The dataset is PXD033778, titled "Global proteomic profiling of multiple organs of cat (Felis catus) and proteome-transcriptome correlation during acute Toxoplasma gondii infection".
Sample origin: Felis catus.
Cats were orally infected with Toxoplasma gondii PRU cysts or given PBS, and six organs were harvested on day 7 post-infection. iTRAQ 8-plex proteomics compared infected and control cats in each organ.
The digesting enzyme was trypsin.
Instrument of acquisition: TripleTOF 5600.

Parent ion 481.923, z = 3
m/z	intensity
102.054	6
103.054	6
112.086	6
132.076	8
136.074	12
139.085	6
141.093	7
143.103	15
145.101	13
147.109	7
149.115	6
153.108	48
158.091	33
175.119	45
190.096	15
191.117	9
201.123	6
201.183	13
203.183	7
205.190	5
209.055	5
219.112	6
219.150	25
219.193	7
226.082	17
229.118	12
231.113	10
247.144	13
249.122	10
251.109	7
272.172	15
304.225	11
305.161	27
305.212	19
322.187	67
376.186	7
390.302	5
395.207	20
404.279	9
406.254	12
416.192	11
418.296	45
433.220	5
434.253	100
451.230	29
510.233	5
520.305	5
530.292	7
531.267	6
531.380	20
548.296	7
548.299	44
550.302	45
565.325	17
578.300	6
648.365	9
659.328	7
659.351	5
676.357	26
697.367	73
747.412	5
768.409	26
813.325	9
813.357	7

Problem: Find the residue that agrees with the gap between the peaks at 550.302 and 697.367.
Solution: Taking the difference yields 147.065, in agreement with phenylalanine (F), residue mass 147.068.

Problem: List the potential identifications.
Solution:
* [+304.2054]-ENQAFVEFR (confidence 0.99)

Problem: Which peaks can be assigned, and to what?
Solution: b1 = 434.253; y5 = 697.367; y2 = 322.187; y1 = 175.119; y4 = 550.302; b2 = 548.299; y1-NH3 = 158.091; y3 = 451.230; y2-NH3 = 305.161; y6 = 768.409; b3 = 676.357; FV-CO internal = 219.150; cleaved tag = 305.212; FV internal = 247.144; VE internal = 229.118; a3 = 648.365; AF-CO internal = 191.117; b3-NH3 = 659.328; b2-H2O = 530.292; FVE internal = 376.186; imm R-NH3 = 112.086; AF internal = 219.112; VE-CO internal = 201.123; imm E = 102.054; b2-NH3 = 531.267; a2 = 520.305; y3-H2O = 433.220

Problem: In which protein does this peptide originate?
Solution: NIPSNAP domain-containing protein (NIPSNAP2, A0ABI7XNY6), residues 146 to 154.

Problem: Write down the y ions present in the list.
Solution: y1, y2, y3, y4, y5 and y6.